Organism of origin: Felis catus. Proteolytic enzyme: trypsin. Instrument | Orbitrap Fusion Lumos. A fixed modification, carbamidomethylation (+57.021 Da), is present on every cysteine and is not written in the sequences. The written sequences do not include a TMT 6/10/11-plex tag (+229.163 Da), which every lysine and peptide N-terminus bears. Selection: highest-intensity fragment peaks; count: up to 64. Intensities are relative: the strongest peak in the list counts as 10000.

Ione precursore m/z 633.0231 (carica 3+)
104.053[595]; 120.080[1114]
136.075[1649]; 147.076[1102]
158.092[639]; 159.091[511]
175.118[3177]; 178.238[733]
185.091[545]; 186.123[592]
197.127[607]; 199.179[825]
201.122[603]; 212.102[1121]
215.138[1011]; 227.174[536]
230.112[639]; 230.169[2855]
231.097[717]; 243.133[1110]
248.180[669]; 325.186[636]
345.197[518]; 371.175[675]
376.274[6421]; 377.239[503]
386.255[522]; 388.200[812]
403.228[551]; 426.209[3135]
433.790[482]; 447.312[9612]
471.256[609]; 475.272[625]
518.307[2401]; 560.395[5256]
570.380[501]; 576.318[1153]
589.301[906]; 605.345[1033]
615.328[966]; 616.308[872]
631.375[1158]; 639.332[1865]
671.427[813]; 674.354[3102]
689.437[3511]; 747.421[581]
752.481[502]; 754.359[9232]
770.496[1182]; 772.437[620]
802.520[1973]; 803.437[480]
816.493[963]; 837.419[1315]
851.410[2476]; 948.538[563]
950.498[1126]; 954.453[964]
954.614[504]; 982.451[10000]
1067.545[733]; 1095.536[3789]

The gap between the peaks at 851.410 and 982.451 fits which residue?
The spacing of 131.041 matches methionine (M), whose residue mass is 131.040.

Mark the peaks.
376.274 → y1
447.312 → y2
560.395 → y3
689.437 → y4
802.520 → y5
377.239 → b1
639.332 → b3
754.359 → b4
851.410 → b5
982.451 → b6
1095.536 → b7
671.427 → y4-H2O
954.453 → a6
1067.545 → a7
199.179 → internal LL-CO
215.138 → internal LE-CO
227.174 → internal LL
243.133 → internal LE
104.053 → immonium M
120.080 → immonium F
230.169 → cleaved tag

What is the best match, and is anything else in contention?
FFDDPMLLELAK (99%)

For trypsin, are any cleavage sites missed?
No site was missed.

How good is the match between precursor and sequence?
Expected m/z 633.0230; deviation +0.1 ppm.

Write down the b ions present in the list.
b1, b3, b4, b5, b6 and b7.

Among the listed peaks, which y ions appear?
y1, y2, y3, y4 and y5.